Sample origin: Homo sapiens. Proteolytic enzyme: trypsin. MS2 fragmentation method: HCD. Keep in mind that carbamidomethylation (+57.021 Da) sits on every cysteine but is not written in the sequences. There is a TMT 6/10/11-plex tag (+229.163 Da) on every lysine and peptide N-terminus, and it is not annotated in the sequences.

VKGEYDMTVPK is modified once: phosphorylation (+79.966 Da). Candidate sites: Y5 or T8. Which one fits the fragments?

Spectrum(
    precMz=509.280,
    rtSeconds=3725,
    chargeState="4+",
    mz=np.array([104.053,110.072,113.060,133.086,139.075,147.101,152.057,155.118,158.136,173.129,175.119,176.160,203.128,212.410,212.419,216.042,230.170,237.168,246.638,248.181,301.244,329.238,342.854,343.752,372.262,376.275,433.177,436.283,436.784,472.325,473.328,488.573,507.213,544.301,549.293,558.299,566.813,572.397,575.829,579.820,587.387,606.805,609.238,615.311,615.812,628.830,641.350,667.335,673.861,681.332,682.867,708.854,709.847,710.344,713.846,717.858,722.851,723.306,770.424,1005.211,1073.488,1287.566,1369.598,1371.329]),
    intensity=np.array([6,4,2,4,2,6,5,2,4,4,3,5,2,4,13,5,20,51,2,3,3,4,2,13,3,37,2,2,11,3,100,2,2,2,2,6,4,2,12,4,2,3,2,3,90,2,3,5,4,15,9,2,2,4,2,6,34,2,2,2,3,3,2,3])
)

Y5 accounts for b5++ at 558.299, b6++ at 615.812 and b7++ at 681.332, which T8 cannot do. Modification site Y5, peptide VKGEY(ph)DMTVPK.

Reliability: 0.98
Annotated peaks: 376.275 is y1; 473.328 is y2; 237.168 is y2++; 572.397 is y3; 329.238 is b1; 343.752 is b2++; 372.262 is b3++; 436.784 is b4++; 558.299 is b5++; 615.812 is b6++; 681.332 is b7++; 549.293 is b5-H2O++; 606.805 is b6-H2O++; 722.851 is b8-H2O++; 301.244 is a1; 104.053 is Imm-M; 216.042 is Imm-Y(ph); 230.170 is tag ion